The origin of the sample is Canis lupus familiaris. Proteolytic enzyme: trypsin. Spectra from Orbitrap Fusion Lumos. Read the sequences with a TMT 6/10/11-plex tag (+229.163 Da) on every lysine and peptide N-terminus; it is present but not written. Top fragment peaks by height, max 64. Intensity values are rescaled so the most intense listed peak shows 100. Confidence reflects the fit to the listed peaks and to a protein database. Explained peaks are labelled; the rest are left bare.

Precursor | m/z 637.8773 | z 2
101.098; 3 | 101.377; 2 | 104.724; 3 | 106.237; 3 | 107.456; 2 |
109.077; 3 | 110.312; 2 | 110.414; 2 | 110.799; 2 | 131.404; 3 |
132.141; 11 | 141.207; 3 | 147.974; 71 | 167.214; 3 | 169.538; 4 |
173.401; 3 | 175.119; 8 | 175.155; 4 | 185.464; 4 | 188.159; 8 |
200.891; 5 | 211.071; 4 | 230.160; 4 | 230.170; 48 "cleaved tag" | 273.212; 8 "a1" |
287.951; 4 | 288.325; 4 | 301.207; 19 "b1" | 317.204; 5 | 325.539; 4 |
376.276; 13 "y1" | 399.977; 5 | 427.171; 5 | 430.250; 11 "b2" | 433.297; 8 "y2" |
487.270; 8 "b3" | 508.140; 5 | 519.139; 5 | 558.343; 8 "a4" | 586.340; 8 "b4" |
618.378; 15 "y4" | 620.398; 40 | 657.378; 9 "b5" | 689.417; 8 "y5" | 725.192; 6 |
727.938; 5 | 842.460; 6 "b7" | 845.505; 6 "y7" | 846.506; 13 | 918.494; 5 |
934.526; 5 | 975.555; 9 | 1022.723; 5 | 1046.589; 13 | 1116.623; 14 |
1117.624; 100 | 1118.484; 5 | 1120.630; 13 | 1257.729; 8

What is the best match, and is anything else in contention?
AEGVAGQGK
Conf.: 0.99